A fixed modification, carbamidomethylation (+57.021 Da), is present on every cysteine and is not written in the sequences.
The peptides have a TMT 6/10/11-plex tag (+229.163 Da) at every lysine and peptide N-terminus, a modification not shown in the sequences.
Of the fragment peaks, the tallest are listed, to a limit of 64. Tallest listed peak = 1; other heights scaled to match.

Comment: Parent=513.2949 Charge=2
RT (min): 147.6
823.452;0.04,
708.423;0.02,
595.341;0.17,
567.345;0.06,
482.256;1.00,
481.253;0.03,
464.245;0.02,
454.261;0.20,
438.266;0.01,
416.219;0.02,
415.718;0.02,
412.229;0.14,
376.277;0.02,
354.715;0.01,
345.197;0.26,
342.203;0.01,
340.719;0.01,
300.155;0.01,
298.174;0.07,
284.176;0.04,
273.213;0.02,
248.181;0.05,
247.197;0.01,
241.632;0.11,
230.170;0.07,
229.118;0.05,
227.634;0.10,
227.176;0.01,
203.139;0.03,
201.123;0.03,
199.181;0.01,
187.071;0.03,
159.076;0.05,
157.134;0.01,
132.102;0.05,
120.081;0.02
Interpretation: DHILDAL 99%
Modified residues: only the fixed ones
Calculated mass: 1024.5756 Da
Error: -0.3 ppm
Protein match: Dolichyl-diphosphooligosaccharide--protein glycosyltransferase subunit 1 (RPN1, P04843)
Position in protein: 601-607
Organism: Homo sapiens
Precursor neutral mass: 1024.575 Da
Peptide ends: one end was not made by the enzyme
Order not fixed by the main ion series: none
Labelled peaks:
823.452;0.04 (b_5),
708.423;0.02 (b_4),
595.341;0.17 (b_3),
567.345;0.06 (a_3),
482.256;1.00 (b_2),
481.253;0.03 (unassigned),
464.245;0.02 (b_2-H2O),
454.261;0.20 (a_2),
438.266;0.01 (unassigned),
416.219;0.02 (unassigned),
415.718;0.02 (unassigned),
412.229;0.14 (b_5(2+)),
376.277;0.02 (unassigned),
354.715;0.01 (b_4(2+)),
345.197;0.26 (b_1),
342.203;0.01 (int ILD),
340.719;0.01 (unassigned),
300.155;0.01 (y_3-H2O),
298.174;0.07 (unassigned),
284.176;0.04 (unassigned),
273.213;0.02 (unassigned),
248.181;0.05 (unassigned),
247.197;0.01 (unassigned),
241.632;0.11 (unassigned),
230.170;0.07 (cleaved tag),
229.118;0.05 (int LD),
227.634;0.10 (unassigned),
227.176;0.01 (int IL),
203.139;0.03 (y_2),
201.123;0.03 (int LD-CO),
199.181;0.01 (int IL-CO),
187.071;0.03 (int DA),
159.076;0.05 (int DA-CO),
157.134;0.01 (unassigned),
132.102;0.05 (y_1),
120.081;0.02 (unassigned)

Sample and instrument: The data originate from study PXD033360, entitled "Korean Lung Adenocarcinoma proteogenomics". Species: Homo sapiens. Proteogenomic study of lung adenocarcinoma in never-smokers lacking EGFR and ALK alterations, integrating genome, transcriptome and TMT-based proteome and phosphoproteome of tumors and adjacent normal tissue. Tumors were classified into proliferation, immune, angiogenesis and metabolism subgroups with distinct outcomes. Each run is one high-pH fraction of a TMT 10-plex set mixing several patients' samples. Experimental condition: material: lung tissue; clinical group: never-smoker lung adenocarcinoma without EGFR or ALK alteration; extract: tryptic peptides, high-pH reversed-phase fraction, global proteome; fraction: 1. Proteolytic enzyme: trypsin. Instrument used: Q Exactive. Fragmentation used: HCD.